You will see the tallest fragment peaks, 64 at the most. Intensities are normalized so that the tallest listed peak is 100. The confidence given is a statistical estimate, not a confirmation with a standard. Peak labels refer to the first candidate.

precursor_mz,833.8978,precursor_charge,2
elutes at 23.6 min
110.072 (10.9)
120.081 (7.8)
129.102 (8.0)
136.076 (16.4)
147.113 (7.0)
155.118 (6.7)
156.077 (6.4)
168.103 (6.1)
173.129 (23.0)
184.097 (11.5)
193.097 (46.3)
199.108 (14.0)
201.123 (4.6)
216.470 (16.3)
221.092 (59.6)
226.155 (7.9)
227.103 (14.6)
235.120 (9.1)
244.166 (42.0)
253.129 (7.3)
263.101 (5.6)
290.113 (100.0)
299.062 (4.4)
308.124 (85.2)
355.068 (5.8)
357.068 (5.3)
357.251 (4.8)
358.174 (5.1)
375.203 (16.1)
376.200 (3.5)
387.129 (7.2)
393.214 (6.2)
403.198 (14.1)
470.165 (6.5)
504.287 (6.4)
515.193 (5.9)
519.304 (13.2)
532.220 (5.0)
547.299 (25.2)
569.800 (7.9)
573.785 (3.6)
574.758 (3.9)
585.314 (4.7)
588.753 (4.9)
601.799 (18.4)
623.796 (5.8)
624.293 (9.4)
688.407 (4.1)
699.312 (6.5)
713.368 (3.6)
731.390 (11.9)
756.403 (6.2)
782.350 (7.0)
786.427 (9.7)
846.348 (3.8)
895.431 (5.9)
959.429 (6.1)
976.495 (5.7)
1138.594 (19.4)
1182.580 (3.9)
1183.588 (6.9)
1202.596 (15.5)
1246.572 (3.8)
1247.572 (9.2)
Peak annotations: 147.113 [y1], 244.166 [y2], 357.251 [y3], 504.287 [y4], 1246.572 [y9], 623.796 [y9++], 221.092 [b2], 308.124 [b3], 129.102 [y1-H2O], 226.155 [y2-H2O], 1182.580 [y9-CH4SO], 290.113 [b3-H2O], 403.198 [b4-H2O], 193.097 [a2], 173.129 [int. SI-CO], 199.108 [int. PE-CO], 201.123 [int. SI], 227.103 [int. PE], 515.193 [int. PEC(cam)Q], 136.076 [imm(Y)]
Rank 1: GYSIPEC(cam)QK(succ)M(ox)LPK 98%
Mods: carbamidomethylation on C7, succinylation on K9 and oxidation on M10
Chemical formula: C72H115N17O24S2
Calculated monoisotopic mass: 1665.7742 Da
Error: +4.1 ppm
Share of listed intensity explained: 56%
Bonds covered: 7 of 12
Protein's organism: Mus musculus
Neutral mass: 1665.781 Da

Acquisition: organism=Mus musculus. Experimental condition: strain: C57BL/6; material: brain tissue; treatment: sham (saline injection); time: 3 days after surgery; extract: succinyllysine-enriched peptides. Peptides were produced with trypsin as the protease. MS/MS on Q Exactive HF, fragmentation by HCD.